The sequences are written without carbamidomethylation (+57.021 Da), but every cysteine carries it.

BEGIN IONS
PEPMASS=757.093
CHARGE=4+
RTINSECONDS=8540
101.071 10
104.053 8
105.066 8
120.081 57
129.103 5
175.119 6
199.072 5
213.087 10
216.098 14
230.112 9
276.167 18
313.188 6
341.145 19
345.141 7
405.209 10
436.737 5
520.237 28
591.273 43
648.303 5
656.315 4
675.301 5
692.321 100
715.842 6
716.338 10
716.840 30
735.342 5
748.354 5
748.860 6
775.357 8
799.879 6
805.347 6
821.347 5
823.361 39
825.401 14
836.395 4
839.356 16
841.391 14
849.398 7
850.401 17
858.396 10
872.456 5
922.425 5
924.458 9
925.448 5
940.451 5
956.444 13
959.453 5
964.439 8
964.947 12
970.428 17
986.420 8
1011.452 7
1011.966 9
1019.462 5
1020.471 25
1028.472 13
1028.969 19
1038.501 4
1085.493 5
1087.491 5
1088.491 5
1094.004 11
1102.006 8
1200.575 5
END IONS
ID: SQEMVHLVNKESSETPDQFM(+15.99)TADETR
Confidence: 0.90
Competing matches: SQEM(+15.99)VHLVNKESSETPDQFMTADETR, 0.10
The peaks do not settle the modification site.
Modified residues: oxidation on M20
Theoretical neutral mass: 3024.3441 Da
Bonds covered: 15 of 25
Species: Homo sapiens
Residues the ladder does not order: S1-Q2, M4-V8, K10-E14, P16-D17
Assignments, taking the likeliest candidate:
101.071 imm Q
104.053 imm M
120.081 imm F
175.119 y1
199.072 b2-NH3
213.087 int. PD
216.098 b2
276.167 y2
341.145 int. PDQ
345.141 b3
405.209 y3
520.237 y4
591.273 y5
675.301 y6-NH3
692.321 y6
775.357 y7-CH4SO
799.879 b14++
821.347 y7-H2O
839.356 y7
841.391 b15-H2O++
850.401 b15++
922.425 y8-CH4SO
924.458 b8
956.444 b17++
986.420 y8
1011.966 b18-NH3++
1020.471 b18++
1038.501 b9
1085.493 b19-NH3++
1094.004 b19++

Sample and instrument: Sample source (organism): Homo sapiens. Experimental condition: strain: HCC1143; material: cells; extract: HLA class I bound peptides (immunoprecipitation); method: Q Exactive. Fragmentation: HCD.